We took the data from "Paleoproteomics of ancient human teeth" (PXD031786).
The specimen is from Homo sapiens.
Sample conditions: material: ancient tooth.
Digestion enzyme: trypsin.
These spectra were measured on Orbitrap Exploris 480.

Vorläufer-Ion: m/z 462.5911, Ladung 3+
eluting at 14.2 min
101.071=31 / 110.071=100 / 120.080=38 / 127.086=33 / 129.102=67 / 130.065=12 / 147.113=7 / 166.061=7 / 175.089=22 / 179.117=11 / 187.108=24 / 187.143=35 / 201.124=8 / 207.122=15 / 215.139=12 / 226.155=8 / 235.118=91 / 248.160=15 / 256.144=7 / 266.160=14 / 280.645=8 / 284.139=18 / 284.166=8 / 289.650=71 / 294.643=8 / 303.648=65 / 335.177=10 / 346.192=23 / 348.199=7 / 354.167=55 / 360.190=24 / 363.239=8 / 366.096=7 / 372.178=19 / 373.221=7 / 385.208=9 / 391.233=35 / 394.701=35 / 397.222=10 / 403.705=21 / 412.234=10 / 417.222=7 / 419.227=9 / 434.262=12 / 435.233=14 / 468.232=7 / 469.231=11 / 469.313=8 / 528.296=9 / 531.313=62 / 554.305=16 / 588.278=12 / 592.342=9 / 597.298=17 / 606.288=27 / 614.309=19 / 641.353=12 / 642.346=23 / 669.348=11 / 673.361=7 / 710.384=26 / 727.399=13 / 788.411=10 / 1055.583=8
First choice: AMKPWIQPK[+58.0055]TK
Est. probability: 75%
Neutral mass: 1384.751 Da
Identified fragments: {"Q immonium": 101.071, "y1-H2O+": 129.102, "y1+": 147.113, "a2+": 175.089, "y2+": 248.160, "y4++": 266.160, "b7-H2O++": 419.227, "y3+": 434.262, "y8++": 528.296, "y4+": 531.313, "y9++": 592.342, "b5+": 614.309, "y5-H2O+": 641.353, "y5-NH3+": 642.346, "b6+": 727.399, "y8+": 1055.583}